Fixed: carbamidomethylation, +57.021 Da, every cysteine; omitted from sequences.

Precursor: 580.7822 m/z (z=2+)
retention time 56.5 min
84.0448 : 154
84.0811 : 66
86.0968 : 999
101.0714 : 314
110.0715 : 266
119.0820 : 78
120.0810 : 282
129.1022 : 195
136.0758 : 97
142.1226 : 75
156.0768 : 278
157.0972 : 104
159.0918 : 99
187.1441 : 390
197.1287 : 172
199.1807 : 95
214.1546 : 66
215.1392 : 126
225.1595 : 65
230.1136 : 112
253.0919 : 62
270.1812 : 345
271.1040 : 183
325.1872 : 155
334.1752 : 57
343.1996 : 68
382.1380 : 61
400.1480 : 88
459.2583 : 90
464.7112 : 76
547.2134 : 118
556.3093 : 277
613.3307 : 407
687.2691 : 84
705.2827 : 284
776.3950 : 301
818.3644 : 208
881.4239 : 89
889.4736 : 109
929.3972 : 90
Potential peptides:
1. LTQLGTFEDH (prob. 99%)
Modified residues: none; Calculated monoisotopic mass: 1159.5510 Da; Explained intensity: 64%; Backbone bonds with an ion: 7 of 9; Source protein: Epidermal growth factor receptor (EGFR, P00533); Order not shown by the fragments: L1-T2, G5-T6
Explained peaks: y1 +H (156.0768), y2 +D (271.1040), y3 +E (400.1480), y4 +F (547.2134), y6 +GT (705.2827), y7 +L (818.3644), b2 +LT (215.1392), b3 +Q (343.1996), y2-H2O (253.0919), y3-H2O (382.1380), y6-H2O (687.2691), y8-NH3 (929.3972), y8-H2O^2 (464.7112), b2-H2O (197.1287), b3-H2O (325.1872), a2 (187.1441), int. TQ (230.1136), imm(E-H2O) (84.0448), imm(L/I) (86.0968), imm(Q) (101.0714), imm(H) (110.0715), imm(F) (120.0810)

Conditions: The biological source of the sample is Homo sapiens. Sample conditions: material: cells; genotype: EGFR Y998A; treatment: EGF; extract: EGFR immunoprecipitate; method: AP-MS, Q Exactive. Fragmentation type: HCD.